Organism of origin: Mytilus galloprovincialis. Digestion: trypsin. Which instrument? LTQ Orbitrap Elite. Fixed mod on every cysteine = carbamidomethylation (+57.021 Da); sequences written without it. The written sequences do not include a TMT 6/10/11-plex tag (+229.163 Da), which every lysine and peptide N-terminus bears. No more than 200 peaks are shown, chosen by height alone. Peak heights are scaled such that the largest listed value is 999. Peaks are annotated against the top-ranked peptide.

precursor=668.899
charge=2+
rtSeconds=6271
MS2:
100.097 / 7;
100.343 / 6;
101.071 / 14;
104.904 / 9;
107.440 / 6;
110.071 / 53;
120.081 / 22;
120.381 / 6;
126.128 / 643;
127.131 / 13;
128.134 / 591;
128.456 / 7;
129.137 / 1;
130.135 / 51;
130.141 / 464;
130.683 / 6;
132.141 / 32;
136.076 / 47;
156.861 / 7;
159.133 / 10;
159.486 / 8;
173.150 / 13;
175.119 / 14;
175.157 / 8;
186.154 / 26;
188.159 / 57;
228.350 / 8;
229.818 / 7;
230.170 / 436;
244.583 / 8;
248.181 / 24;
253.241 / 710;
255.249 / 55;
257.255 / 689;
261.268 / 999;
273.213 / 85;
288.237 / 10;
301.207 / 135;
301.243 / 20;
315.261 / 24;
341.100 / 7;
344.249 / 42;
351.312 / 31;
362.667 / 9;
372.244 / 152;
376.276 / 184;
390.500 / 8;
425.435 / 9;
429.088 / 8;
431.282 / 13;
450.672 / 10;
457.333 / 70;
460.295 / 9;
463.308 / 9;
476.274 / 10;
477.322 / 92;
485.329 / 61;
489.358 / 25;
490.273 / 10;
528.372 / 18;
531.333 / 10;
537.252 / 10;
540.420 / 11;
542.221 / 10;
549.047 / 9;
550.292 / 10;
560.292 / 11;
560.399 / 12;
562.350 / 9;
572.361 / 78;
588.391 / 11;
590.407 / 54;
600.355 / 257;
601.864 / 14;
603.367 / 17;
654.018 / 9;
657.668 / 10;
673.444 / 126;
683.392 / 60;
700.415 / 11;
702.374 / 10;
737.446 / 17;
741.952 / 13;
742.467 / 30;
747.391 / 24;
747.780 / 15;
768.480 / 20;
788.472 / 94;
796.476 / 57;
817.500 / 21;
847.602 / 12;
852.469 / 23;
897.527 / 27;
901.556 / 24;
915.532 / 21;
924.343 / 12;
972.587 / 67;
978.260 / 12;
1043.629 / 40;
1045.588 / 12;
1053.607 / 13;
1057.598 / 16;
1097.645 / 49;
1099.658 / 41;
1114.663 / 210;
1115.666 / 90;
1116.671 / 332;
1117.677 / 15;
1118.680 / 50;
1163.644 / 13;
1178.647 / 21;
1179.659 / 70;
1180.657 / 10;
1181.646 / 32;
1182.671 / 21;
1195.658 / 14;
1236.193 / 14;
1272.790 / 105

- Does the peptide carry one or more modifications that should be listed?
  Yes - oxidation on M5.

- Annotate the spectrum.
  [(126.128, "reporter"), (128.134, "reporter"), (130.141, "reporter"), (230.170, "cleaved tag"), (600.355, "b_4"), (376.276, "y_1"), (372.244, "b_2"), (301.207, "b_1"), (673.444, "y_4-CH4SO"), (788.472, "y_5-CH4SO"), (477.322, "y_2"), (273.213, "a_1"), (572.361, "a_4"), (457.333, "a_3"), (972.587, "y_7-CH4SO"), (485.329, "b_3"), (683.392, "b_5-CH4SO"), (796.476, "b_6-CH4SO"), (590.407, "y_3"), (130.135, "reporter"), (344.249, "a_2"), (897.527, "b_7-CH4SO"), (901.556, "y_6-CH4SO"), (747.391, "b_5"), (852.469, "y_5"), (737.446, "y_4"), (127.131, "reporter"), (460.295, "y_2-NH3"), (129.137, "reporter")]

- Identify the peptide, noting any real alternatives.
  AAIDM(ox)LTK - fairly confident, 90% / AALDM(ox)LTK - doubtful, 10%
Leucine and isoleucine cannot be told apart here.

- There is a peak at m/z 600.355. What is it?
  At m/z 600.355 the ion is b_4, which denotes the first 4 residues (AAID), charge 1+.

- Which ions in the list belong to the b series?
  b1, b2, b3, b4 and b5.

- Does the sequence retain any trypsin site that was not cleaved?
  It has none.